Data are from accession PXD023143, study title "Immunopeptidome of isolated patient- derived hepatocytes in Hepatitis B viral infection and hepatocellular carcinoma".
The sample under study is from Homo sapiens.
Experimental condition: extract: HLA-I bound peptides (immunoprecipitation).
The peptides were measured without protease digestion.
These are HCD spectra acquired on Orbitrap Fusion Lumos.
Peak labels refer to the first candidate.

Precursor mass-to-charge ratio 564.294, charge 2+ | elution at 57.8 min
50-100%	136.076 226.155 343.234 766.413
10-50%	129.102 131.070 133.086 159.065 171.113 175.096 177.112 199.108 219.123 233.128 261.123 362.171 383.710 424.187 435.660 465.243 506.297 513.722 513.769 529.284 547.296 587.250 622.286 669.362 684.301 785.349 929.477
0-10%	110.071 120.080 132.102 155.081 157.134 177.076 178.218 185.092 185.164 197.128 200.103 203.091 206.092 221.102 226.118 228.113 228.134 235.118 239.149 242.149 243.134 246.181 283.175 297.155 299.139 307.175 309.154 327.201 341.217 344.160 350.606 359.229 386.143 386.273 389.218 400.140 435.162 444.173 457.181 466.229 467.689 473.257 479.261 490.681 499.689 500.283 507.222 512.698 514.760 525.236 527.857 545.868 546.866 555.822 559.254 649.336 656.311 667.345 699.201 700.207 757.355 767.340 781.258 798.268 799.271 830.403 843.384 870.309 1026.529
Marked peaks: 136.08: imm Y | 171.11: a2 | 199.11: b2 | 226.16: int(PK) | 233.13: int(PY-28) | 246.18: y2 | 261.12: int(PY) | 343.23: y3 | 344.16: b3-18 | 362.17: b3 | 383.71: y6(2+) | 389.22: int(YPK) | 424.19: int(YPY) | 465.24: y7(2+) | 506.30: y4 | 513.77: y8(2+) | 587.25: int(YPYY) | 622.29: b5 | 649.34: int(PYYPK) | 669.36: y5 | 684.30: int(PYPYY) | 757.36: a6 | 766.41: y6 | 767.34: b6-18 | 785.35: b6 | 929.48: y7 | 1026.53: y8
Possible peptides: {"TPYPYYPKV": "99%"}
Mods: none
Calculated monoisotopic mass: 1126.5699 Da
Source protein: Zinc finger protein 366 (ZNF366, Q8N895)
Residues: 172-180
Measured neutral mass: 1126.573 Da
Order not shown by the fragments: K8-V9